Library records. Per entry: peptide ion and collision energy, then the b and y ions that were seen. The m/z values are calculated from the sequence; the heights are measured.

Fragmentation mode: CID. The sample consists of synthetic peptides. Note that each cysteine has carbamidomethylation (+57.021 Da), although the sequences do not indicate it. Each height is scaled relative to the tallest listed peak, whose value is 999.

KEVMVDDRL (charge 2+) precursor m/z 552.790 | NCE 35
258.145 83 b2
259.632 100 y4++
288.203 216 y2
294.165 17 b5++
357.213 133 b3
374.687 33 y6++
403.230 999 y3
409.192 33 b7++
424.221 117 y7++
487.242 932 b8++
488.254 466 b4
488.742 50 y8++
518.257 316 y4
587.322 117 b5
617.325 366 y5
702.349 716 b6
748.366 500 y6
817.376 166 b7
847.434 749 y7
973.477 17 b8
976.477 649 y8

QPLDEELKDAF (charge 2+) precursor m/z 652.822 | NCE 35
480.245 999 y4
540.266 143 y9++
570.283 714 b10++
593.329 714 y5
722.372 571 y6
851.415 285 y7
966.441 285 y8

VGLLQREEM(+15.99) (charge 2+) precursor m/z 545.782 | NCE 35
166.053 150 y1
270.181 380 b3
295.096 80 y2
354.653 20 y5++
383.265 180 b4
411.195 200 y6++
424.138 30 y3
463.259 150 b8++
467.737 390 y7++
496.247 210 y8++
511.324 150 b5
580.240 579 y4
667.425 170 b6
708.298 999 y5
796.468 260 b7
821.382 639 y6
925.510 599 b8
934.466 70 y7
991.488 100 y8

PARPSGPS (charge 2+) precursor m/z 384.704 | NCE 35
169.097 110 b2
203.103 330 y2
211.629 10 b4++
260.124 90 y3
283.656 90 b6++
325.198 509 b3
332.182 999 b7++
347.156 20 y4
422.251 30 b4
444.209 400 y5
509.283 180 b5
566.305 919 b6
600.310 410 y6
671.347 340 y7

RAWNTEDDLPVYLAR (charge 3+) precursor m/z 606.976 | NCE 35
246.156 50 y2
359.716 859 y6++
379.683 30 b6++
416.258 60 y7++
437.196 20 b7++
494.710 120 b8++
522.303 200 y4
528.268 50 b4
531.285 30 y9++
551.252 809 b9++
595.806 20 y10++
599.778 30 b10++
621.372 60 y5
629.315 20 b5
646.330 10 y11++
649.312 60 b11++
718.425 999 y6
730.844 50 b12++
758.358 50 b6
787.386 130 b13++
822.904 70 b14++
831.509 20 y7
873.385 20 b7
946.536 20 y8
988.412 180 b8
1061.563 40 y9
1101.496 310 b9

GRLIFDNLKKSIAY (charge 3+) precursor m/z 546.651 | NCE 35
182.081 130 y1
214.130 10 b2
253.118 80 y2
327.214 20 b3
351.700 10 b6++
355.216 40 y6++
408.722 30 b7++
411.758 90 y7++
440.298 140 b4
453.234 90 y4
465.264 120 b8++
468.779 320 y8++
526.293 120 y9++
529.311 200 b9++
581.329 90 y5
587.366 70 b5
593.359 80 b10++
599.827 40 y10++
636.875 90 b11++
656.369 10 y11++
693.417 240 b12++
702.393 470 b6
709.424 210 y6
712.911 70 y12++
728.935 999 b13++
816.436 190 b7
822.508 20 y7
929.520 100 b8
1057.615 60 b9

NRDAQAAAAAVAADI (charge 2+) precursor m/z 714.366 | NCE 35
247.129 80 y2
271.151 10 b2
318.166 40 y3
389.203 220 y4
399.696 40 b8++
435.215 140 b9++
457.215 30 b4
470.733 490 b10++
488.271 200 y5
520.268 869 b11++
555.786 999 b12++
559.309 160 y6
585.274 100 b5
591.305 549 b13++
630.346 120 y7
648.818 869 b14++
656.311 180 b6
657.344 50 y14++
701.383 90 y8
727.348 210 b7
772.420 50 y9
798.385 320 b8
843.457 40 y10
869.422 380 b9
940.460 519 b10
971.516 20 y11
1039.528 819 b11
1110.565 110 b12
1181.602 30 b13

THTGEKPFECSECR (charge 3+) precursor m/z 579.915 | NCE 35
239.114 230 b2
335.150 120 y2
340.162 30 b3
514.246 10 b9++
526.226 10 b5
542.713 70 y8++
551.224 30 y4
606.760 60 y9++
671.282 10 y10++
699.792 480 y11++
702.298 60 b12++
711.255 60 y5
750.316 999 y12++
751.373 130 b7
840.297 20 y6
1084.419 70 y8

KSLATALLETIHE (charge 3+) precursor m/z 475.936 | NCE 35
148.060 30 y1
250.129 30 y4++
251.155 10 b5++
285.119 180 y2
286.674 60 b6++
314.650 90 y5++
329.218 130 b3
343.216 410 b7++
371.193 330 y6++
398.203 250 y3
399.758 679 b8++
400.255 410 b4
427.735 130 y7++
463.253 30 y8++
464.279 490 b9++
499.251 519 y4
501.303 80 b5
514.803 150 b10++
571.345 90 b11++
572.340 559 b6
628.294 999 y5
639.874 549 b12++
685.424 949 b7
741.378 340 y6
798.508 140 b8
854.462 20 y7
927.551 30 b9

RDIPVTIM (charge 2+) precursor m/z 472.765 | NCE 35
150.058 191 y1
263.142 191 y2
341.698 106 b6++
364.190 128 y3
385.219 128 b3
398.240 999 b7++
463.258 404 y4
560.311 106 y5
581.341 191 b5
682.388 468 b6
795.472 957 b7